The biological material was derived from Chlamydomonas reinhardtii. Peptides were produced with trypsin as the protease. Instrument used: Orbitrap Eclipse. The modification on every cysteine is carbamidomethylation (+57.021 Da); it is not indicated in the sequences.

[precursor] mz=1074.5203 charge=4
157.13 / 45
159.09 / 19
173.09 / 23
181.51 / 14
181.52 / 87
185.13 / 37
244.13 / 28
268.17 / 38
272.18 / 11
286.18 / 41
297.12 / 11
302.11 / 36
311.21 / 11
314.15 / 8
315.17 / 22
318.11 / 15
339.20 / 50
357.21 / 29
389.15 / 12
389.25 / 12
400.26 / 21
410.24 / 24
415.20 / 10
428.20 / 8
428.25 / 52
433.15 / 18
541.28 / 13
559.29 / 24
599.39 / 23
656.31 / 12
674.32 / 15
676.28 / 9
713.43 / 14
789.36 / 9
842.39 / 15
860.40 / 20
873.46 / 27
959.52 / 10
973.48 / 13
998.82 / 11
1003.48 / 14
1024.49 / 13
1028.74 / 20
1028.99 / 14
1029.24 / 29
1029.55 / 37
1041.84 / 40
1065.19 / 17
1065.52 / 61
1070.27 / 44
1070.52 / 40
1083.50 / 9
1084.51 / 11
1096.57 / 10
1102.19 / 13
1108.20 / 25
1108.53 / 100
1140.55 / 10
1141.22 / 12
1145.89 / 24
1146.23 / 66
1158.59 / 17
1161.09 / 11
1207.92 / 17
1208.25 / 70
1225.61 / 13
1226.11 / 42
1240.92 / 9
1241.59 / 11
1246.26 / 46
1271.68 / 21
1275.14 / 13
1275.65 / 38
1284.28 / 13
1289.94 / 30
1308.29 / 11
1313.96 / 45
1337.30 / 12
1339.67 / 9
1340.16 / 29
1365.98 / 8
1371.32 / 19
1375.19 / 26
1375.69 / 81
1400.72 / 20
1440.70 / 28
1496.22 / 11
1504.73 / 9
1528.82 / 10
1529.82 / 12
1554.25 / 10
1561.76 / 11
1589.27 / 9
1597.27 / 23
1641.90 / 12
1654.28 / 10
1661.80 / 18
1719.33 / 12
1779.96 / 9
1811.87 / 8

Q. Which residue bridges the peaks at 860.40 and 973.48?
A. The spacing comes out at 113.08. That corresponds to leucine or isoleucine (L/I), residue mass 113.08.

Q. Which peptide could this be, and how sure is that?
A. ALTAAMDWLEANQMAEVEEFEHHLKELEGVCNPIITR
How sure: 99%

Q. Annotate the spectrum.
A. a2 = 157.13; W immonium = 159.09; internal TA = 173.09; b2 = 185.13; internal TAA = 244.13; b3-H2O = 268.17; b3 = 286.18; internal DW = 302.11; internal ANQ = 314.15; internal AMD = 318.11; b4-H2O = 339.20; b4 = 357.21; internal AAMD = 389.15; y3 = 389.25; a5 = 400.26; b5-H2O = 410.24; internal DWL = 415.20; b5 = 428.25; internal MDW = 433.15; b6-H2O = 541.28; b6 = 559.29; y5 = 599.39; b7-H2O = 656.31; b7 = 674.32; y6 = 713.43; b8-H2O = 842.39; b8 = 860.40; y7 = 873.46; b9 = 973.48; y9 = 1029.55; y27^3 = 1065.19; y27^3 isotope = 1065.52; p-NH3^4 = 1070.27; p-NH3^4 isotope = 1070.52; b10-H2O = 1084.51; y18^2 = 1096.57; y28^3 = 1108.20; y29^3 = 1145.89; y29^3 isotope = 1146.23; y10 = 1158.59; y19^2 = 1161.09; y30^3 = 1207.92; y30^3 isotope = 1208.25; y20^2 = 1225.61; y31^3 = 1246.26; y11 = 1271.68; y21^2 = 1275.14; y32^3 = 1289.94; y34^3 = 1337.30; y22^2 = 1339.67; y23^2 = 1375.19; y23^2 isotope = 1375.69; y12 = 1400.72; y24^2 = 1440.70; y25-NH3^2 = 1496.22; y25^2 = 1504.73; y13 = 1528.82; y13 isotope = 1529.82; y26^2 = 1561.76; y27^2 = 1597.27; y14 = 1641.90; y28^2 = 1661.80

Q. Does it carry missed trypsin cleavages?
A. n = 1; after K25.

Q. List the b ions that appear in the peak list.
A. b2, b3, b4, b5, b6, b7, b8 and b9.